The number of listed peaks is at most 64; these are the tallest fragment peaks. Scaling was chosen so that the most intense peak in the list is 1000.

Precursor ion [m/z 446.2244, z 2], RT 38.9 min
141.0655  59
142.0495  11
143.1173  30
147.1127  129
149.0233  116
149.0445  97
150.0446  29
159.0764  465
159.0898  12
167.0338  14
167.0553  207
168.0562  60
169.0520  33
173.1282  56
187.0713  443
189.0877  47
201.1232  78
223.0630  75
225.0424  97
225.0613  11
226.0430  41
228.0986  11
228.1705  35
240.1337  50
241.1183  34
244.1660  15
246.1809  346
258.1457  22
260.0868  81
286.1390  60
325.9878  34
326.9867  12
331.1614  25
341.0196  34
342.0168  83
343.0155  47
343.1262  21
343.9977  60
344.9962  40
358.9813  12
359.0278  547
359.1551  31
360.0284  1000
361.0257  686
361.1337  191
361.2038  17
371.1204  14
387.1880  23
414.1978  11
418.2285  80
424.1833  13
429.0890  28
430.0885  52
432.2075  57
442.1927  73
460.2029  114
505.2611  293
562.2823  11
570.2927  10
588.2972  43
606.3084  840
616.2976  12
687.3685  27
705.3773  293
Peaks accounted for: 147.1127 -> y1 | 246.1809 -> y2 | 361.2038 -> y3 | 418.2285 -> y4 | 505.2611 -> y5 | 606.3084 -> y6 | 705.3773 -> y7 | 187.0713 -> b2 | 286.1390 -> b3 | 387.1880 -> b4 | 228.1705 -> y2-H2O | 588.2972 -> y6-H2O | 687.3685 -> y7-H2O | 159.0764 -> a2 | 258.1457 -> a3 | 173.1282 -> internal VT-CO | 189.0877 -> internal TS | 201.1232 -> internal VT | 260.0868 -> internal SGD | 359.1551 -> internal SGDV | 361.1337 -> internal TSGD
Rank 1: DAVTSGDVK, probability 0.99
Mods: none | Elemental formula: C36H62N10O16 | Theoretical neutral mass: 890.4345 Da | Precursor mass error: -0.3 ppm | Explained intensity: 47% | Protein match: carbonic anhydrase (Bd1735, Q6MMA1) | Protein positions: 272-280

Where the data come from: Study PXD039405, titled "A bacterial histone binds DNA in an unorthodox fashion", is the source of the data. Experimental condition: organism: Bdellovibrio bacteriovorus; material: cells; extract: whole cell extract; method: Q Exactive, HCD, 120 min gradient. Digestion of the proteins employed trypsin. Fragmentation | HCD.